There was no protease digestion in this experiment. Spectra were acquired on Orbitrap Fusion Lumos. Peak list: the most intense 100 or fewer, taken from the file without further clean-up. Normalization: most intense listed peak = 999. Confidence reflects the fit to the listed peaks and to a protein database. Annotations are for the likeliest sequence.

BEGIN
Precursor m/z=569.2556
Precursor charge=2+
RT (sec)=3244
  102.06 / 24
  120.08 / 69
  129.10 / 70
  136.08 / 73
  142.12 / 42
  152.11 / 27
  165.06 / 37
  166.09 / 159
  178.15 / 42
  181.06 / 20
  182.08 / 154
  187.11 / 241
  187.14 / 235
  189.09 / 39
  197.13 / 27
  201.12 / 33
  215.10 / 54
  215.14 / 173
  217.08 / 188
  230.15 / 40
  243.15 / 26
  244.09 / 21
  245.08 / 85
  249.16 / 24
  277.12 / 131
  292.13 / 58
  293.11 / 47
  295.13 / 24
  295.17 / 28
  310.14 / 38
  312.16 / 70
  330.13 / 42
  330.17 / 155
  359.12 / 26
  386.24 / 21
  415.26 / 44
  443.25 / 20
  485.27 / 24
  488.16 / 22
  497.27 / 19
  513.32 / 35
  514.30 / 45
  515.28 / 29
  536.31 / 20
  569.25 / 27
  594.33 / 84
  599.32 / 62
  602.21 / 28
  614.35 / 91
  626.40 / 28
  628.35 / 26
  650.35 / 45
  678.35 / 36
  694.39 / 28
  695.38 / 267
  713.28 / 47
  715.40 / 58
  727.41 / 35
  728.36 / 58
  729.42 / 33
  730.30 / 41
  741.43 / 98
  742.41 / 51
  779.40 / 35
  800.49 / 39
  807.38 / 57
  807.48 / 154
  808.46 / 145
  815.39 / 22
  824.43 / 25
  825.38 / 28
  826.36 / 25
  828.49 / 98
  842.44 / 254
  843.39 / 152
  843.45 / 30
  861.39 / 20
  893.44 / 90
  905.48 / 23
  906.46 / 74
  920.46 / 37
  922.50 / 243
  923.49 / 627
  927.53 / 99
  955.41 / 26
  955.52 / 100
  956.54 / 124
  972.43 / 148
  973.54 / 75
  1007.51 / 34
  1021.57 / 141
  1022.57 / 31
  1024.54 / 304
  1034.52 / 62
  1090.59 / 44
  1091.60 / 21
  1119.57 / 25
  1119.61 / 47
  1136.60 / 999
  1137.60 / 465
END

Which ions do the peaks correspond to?
217.08: a2, 166.09: y1, 843.39: b7, 972.43: b8, 277.12: y2-H2O, 893.44: y7, 245.08: b2, 120.08: immonium F, 713.28: b6-NH3, 650.35: y5, 730.30: b6, 779.40: y6, 825.38: b7-H2O, 602.21: b5, 359.12: b3, 955.41: b8-NH3, 826.36: b7-NH3, 295.13: y2, 102.06: immonium E, 488.16: b4, 815.39: a7, 536.31: y4

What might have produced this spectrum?
DENENKIEF
Probability correct: 0.99
Apparently also in the isolation window: LTDITKGVQY (2+), giving 182.08: y1, 215.14: b2, 310.14: y2, 330.17: b3, 443.25: b4, 594.33: y5, 695.38: y6, 729.42: b7, 808.46: y7, 828.49: b8, 923.49: y8, 956.54: b9, 1024.54: y9